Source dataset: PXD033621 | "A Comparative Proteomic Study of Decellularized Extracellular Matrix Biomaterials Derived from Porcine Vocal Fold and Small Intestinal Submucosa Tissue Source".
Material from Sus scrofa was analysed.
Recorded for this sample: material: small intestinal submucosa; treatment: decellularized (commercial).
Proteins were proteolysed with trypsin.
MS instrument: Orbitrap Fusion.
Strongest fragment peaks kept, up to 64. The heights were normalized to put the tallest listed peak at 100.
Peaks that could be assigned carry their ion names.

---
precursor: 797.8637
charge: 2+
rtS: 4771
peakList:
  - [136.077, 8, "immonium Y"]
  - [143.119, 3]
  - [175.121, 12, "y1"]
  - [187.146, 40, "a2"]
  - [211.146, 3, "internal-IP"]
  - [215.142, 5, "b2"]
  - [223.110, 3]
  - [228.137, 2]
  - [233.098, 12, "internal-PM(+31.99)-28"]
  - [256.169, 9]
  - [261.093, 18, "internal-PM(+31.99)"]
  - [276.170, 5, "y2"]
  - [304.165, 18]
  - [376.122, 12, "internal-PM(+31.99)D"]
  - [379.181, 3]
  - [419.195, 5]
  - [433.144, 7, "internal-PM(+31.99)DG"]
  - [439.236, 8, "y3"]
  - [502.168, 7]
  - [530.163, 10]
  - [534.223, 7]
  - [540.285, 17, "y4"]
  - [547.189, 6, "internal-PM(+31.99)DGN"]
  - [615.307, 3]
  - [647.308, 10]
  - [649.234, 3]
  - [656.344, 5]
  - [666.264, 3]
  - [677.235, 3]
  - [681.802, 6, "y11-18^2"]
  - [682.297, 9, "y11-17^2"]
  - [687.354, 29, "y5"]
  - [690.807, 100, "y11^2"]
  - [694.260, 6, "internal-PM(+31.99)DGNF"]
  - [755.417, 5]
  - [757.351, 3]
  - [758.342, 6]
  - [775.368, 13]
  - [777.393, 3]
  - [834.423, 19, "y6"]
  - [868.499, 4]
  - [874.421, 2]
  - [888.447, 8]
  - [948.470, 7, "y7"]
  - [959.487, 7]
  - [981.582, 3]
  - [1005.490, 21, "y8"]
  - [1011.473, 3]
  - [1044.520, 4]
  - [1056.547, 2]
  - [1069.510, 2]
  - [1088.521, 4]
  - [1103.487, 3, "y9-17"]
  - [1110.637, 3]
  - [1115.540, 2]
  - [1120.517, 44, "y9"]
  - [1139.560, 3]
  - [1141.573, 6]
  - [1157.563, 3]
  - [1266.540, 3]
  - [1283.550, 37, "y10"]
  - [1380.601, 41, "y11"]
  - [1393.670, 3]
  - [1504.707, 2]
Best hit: TIPM(+31.99)DGNFFTYTR (prob. 0.90)
PTMs: dioxidation on M4; Formula: C71H103N17O23S; Calculated monoisotopic mass: 1593.7133 Da; Precursor error: -0.3 ppm; Bonds covered: 11 of 12; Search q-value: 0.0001; Observed mass: 1593.713 Da; Order not shown by the fragments: T1-I2